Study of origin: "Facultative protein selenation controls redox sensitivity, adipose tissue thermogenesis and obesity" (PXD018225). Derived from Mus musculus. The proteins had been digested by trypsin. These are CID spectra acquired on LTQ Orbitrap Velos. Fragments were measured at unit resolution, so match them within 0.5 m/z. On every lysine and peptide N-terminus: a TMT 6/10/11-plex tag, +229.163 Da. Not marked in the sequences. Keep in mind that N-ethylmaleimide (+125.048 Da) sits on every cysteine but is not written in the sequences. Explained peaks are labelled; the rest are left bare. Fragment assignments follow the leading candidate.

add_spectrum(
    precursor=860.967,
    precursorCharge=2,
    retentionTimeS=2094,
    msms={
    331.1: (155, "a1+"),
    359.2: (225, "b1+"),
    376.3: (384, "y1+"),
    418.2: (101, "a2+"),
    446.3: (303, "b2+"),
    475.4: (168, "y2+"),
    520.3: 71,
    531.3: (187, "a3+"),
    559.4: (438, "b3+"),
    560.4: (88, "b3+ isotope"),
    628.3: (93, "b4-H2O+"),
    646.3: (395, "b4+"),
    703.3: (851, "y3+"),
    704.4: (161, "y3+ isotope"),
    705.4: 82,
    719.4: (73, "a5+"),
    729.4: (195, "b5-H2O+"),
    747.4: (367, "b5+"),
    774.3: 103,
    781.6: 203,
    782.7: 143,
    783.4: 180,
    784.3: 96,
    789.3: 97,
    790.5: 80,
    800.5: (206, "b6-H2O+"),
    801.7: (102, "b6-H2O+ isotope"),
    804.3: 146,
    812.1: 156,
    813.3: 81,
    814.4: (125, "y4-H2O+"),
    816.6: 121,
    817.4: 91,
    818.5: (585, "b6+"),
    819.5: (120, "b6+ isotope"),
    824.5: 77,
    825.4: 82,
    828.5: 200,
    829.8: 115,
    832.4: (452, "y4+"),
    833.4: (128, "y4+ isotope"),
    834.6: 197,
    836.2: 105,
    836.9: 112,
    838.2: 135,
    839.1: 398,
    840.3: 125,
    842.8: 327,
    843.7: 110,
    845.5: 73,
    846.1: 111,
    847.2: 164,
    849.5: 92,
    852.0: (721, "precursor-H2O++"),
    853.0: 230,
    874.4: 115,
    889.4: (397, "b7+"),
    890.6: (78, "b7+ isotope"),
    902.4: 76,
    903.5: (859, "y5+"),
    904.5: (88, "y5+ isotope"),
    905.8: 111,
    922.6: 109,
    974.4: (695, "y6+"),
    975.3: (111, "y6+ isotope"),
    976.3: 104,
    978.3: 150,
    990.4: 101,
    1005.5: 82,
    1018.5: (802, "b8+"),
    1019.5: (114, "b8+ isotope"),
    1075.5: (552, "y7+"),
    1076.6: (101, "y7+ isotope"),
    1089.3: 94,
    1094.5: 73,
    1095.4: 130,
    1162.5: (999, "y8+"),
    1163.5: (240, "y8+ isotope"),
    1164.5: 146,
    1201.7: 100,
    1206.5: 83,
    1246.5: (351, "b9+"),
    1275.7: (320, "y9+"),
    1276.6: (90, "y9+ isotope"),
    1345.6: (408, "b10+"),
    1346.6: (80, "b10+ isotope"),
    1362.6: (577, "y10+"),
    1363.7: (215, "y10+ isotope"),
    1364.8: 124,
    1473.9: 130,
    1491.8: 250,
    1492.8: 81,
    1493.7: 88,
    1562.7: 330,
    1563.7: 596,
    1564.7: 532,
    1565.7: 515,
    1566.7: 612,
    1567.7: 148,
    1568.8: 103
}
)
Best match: ESLSTAAECVK - 99%
Formula: C68[13C]8H127N15[15N]2O25S
Calculated monoisotopic mass: 1719.9119 Da
Explained intensity: 60%
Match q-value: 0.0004
Taxon: Mus musculus
Observed mass: 1719.919 Da
Order not fixed by the main ion series: none